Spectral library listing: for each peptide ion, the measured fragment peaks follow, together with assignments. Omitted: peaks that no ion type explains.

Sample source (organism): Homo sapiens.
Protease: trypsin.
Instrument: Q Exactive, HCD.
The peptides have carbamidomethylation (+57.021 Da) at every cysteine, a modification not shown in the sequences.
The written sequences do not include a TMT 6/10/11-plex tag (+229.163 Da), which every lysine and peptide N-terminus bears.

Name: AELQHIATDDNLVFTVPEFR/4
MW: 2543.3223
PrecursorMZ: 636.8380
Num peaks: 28
120.0811 366 imm. F
175.1191 219 y1
227.1029 201 internal-PE
230.1704 166 intact tag
274.6448 83 y4++
305.1609 124 y2-NH3
322.1878 464 y2
404.7297 999 b5++
430.2508 159 b2
461.2719 395 b6++
496.7905 316 b7++
531.2568 257 y4-NH3
538.3084 154 b8-H2O++
543.3341 173 b3
548.2833 779 y4
604.8284 191 b9++
643.3990 83 a4
647.3522 161 y5
662.3412 443 b10++
671.3934 961 b4
719.3628 752 b11++
748.3994 336 y6
775.9044 141 b12++
780.4585 94 a5
808.4520 452 b5
895.4681 704 y7
921.5365 210 b6
994.5378 112 y8
Reliability: near certain

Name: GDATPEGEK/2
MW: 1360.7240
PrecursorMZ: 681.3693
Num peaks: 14
230.1701 999 intact tag
259.1961 31 a1
287.1917 66 b1
376.2751 375 y1
402.2190 595 b2
473.2554 263 b3
546.3075 218 a4
562.3398 210 y3
574.3027 379 b4
788.4330 478 y5
800.3987 242 b6
857.4227 83 b7
889.4818 79 y6
960.5210 198 y7
Reliability: near certain

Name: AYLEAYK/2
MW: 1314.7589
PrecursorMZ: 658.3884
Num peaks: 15
136.0757 122 imm. Y
230.1702 999 intact tag
273.2126 166 a1
301.2074 296 b1
376.2757 553 y1
436.2747 79 a2
464.2708 228 b2
539.3395 148 y2
577.3525 118 b3
610.3770 176 y3
706.3963 284 b4
739.4190 132 y4
777.4368 142 b5
852.5067 119 y5
1015.5668 90 y6
Reliability: near certain

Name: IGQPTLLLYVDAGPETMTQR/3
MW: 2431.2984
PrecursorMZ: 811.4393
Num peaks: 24
136.0759 479 imm. Y
175.1192 231 y1
227.1030 118 internal-PE
230.1704 273 intact tag
343.2545 128 b1
378.1662 76 internal-YVD
400.2761 105 b2
404.2257 93 y3
500.3407 94 a3
528.3351 794 b3
535.2668 96 y4
636.3141 288 y5
708.4254 458 b5-H2O
726.4357 458 b5
839.5200 999 b6
862.4095 425 y7
919.4314 581 y8
924.6090 81 a7
952.6043 823 b7
990.4687 502 y9
1065.6877 374 b8
1105.4952 396 y10
1204.5596 187 y11
1367.6266 159 y12
Reliability: near certain

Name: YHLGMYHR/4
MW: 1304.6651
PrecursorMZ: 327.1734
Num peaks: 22
136.0757 627 imm. Y
156.5926 93 y2++
158.0925 102 y1-NH3
175.1189 652 y1
230.1702 999 intact tag
238.1244 56 y3++
265.6496 179 b2++
273.1343 66 internal-YH-CO
294.1674 58 y2-H2O
295.1514 109 y2-NH3
301.1295 125 internal-YH
312.1779 434 y2
322.1917 97 b3++
350.7023 352 b4++
365.2385 520 a1
393.2333 593 b1
475.2412 415 y3
502.2976 154 a2
530.2925 703 b2
606.2815 64 y4
663.3030 320 y5
700.3984 66 b4
Reliability: near certain

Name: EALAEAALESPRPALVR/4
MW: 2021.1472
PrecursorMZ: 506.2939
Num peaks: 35
157.1334 139 internal-AL-CO
158.0923 64 y1-NH3
173.0919 72 internal-AE-CO
175.1189 403 y1
185.1284 82 internal-AL
201.0870 162 internal-AE
215.1387 65 internal-LE-CO
230.1700 181 intact tag
243.1340 96 internal-LE
272.1242 68 internal-AEA
331.2169 90 a1
359.2124 358 b1
396.2478 75 y7-NH3++
402.2550 155 a2
404.7603 144 y7++
430.2497 899 b2
448.2768 490 y8++
503.7934 96 y9-H2O++
512.7981 384 y9++
515.3399 176 a3
543.3340 999 b3
555.3607 321 y5
569.3400 439 y10++
604.8586 515 y11++
614.3707 766 b4
640.3773 425 y12++
695.8926 102 y13-H2O++
704.8984 171 y13++
715.4188 88 a5
740.4163 67 y14++
743.4131 539 b5
791.4888 225 y7-NH3
814.4490 117 b6
878.5198 154 y8-NH3
1007.5604 126 y9-NH3
Reliability: near certain